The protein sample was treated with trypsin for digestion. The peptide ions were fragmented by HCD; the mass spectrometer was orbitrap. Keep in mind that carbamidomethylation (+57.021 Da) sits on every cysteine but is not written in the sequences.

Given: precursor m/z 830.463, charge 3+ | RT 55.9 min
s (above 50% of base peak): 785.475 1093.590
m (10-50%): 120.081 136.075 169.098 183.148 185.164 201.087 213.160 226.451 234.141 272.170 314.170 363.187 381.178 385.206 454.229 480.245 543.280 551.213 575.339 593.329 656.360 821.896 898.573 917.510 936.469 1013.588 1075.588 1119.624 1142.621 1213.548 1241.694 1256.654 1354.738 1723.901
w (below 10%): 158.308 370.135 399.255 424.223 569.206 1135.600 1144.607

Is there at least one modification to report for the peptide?
No, none to report.

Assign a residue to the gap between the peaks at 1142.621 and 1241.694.
A gap of 99.073 fits valine (V), residue mass 99.068.

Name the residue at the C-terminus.
K = lysine.

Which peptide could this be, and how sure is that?
AELIASAPPDAVIVEDIPLLVESK
Match probability: 98%

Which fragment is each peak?
b2 201.087, y2 234.141, b3 314.170, y3 363.187, internal APPD 381.178, internal PPDAV 480.245, y5 575.339, internal PPDAVI 593.329, b7 656.360, y7 785.475, y17++ 917.510, y9 1013.588, b12 1135.600, y10 1142.621, y11 1241.694

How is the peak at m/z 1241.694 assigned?
For m/z 1241.694, the assignment is y11: the last 11 residues (VEDIPLLVESK), charge 1+.

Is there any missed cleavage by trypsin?
No site was missed.

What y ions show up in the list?
y2, y3, y5, y7, y9, y10, y11 and y17.

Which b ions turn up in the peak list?
b2, b3, b7 and b12.